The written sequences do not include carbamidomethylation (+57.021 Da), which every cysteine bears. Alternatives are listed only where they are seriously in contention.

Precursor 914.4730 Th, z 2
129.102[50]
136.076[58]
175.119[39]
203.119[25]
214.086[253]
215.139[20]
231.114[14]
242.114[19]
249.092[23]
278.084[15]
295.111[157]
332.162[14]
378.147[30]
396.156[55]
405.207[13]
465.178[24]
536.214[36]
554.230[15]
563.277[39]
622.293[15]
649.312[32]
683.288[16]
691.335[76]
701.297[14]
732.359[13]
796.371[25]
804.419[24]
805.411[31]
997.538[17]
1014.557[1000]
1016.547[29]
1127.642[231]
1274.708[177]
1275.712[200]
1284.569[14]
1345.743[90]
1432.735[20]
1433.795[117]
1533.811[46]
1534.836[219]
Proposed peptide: FM[+15.9949]TSAFLPLLQASTER
Match probability: 99%
Close rivals: none
Mods: oxidation on M2 | Theoretical neutral mass: 1826.9237 Da | Mass error: +4.3 ppm | Intensity explained: 72% | Taxon: Sordaria macrospora | Precursor neutral mass: 1826.931 Da | Specificity: one end was not made by the enzyme | Order not shown by the fragments: F1-M2, P8-L9, A12-S13, T14-E15
Peaks accounted for:
mz,ion
175.119,y1 +R
405.207,y3 +TE
563.277,y5 +AS
691.335,y6 +Q
804.419,y7 +L
1014.557,y9 +PL
1127.642,y10 +L
1274.708,y11 +F
1345.743,y12 +A
1533.811,y14 +TS
295.111,b2 +FM[+15.9949]
396.156,b3 +T
554.230,b5 +SA
701.297,b6 +F
997.538,y9-NH3
231.114,b2-CH4SO
332.162,b3-CH4SO
378.147,b3-H2O
465.178,b4-H2O
536.214,b5-H2O
683.288,b6-H2O
796.371,b7-H2O
249.092,internal-M[+15.9949]T
1275.712,y11 iso1

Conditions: The biological material was derived from Sordaria macrospora. The peptides result from digestion with trypsin.